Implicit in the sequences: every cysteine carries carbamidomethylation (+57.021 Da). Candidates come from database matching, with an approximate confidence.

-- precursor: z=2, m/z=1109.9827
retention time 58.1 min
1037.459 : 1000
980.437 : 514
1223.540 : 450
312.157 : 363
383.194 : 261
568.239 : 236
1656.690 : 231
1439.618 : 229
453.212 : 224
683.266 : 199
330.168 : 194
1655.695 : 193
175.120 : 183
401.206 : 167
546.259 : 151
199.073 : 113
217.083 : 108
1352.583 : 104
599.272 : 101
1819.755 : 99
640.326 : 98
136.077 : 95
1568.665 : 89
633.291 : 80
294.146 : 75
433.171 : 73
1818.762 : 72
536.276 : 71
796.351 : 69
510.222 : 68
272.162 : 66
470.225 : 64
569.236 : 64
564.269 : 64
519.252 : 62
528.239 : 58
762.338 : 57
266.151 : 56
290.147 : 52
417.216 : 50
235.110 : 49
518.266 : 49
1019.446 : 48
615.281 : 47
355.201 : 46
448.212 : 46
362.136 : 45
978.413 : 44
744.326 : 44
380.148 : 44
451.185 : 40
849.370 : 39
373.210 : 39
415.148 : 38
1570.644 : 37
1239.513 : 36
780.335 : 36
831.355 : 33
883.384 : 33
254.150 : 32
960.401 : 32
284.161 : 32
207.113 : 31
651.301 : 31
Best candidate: ESLAYSESEWGPSLDDYDR
Reliability: 99%
Mods: none; Error: +7.7 ppm; Protein: Serine/threonine-protein kinase PAK 5 (PAK5, Q9P286); Precursor neutral mass: 2217.951 Da
Annotation: {"136.077": "Y immonium", "175.120": "y(1)", "199.073": "b(2)-H2O", "207.113": "internal-AY-CO", "217.083": "b(2)", "235.110": "internal-AY", "254.150": "internal-SLA-H2O", "272.162": "internal-SLA", "290.147": "y(2)", "312.157": "b(3)-H2O", "330.168": "b(3)", "355.201": "internal-GPSL", "362.136": "internal-YSE-H2O", "373.210": "a(4)", "380.148": "internal-YSE", "383.194": "b(4)-H2O", "401.206": "b(4)", "451.185": "internal-AYSE", "453.212": "y(3)", "536.276": "a(5)", "546.259": "b(5)-H2O", "564.269": "b(5)", "568.239": "y(4)", "633.291": "b(6)-H2O", "651.301": "b(6)", "683.266": "y(5)", "762.338": "b(7)-H2O", "796.351": "y(6)", "849.370": "b(8)-H2O", "883.384": "y(7)", "978.413": "b(9)-H2O", "980.437": "y(8)", "1019.446": "y(9)-H2O", "1037.459": "y(9)", "1223.540": "y(10)", "1239.513": "b(11)", "1352.583": "y(11)", "1439.618": "y(12)", "1568.665": "y(13)", "1655.695": "y(14)", "1656.690": "y(14) isotope", "1818.762": "y(15)", "1819.755": "y(15) isotope"}

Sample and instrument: Organism(s): Homo sapiens. Proteins were digested with trypsin. Fragmentation by HCD.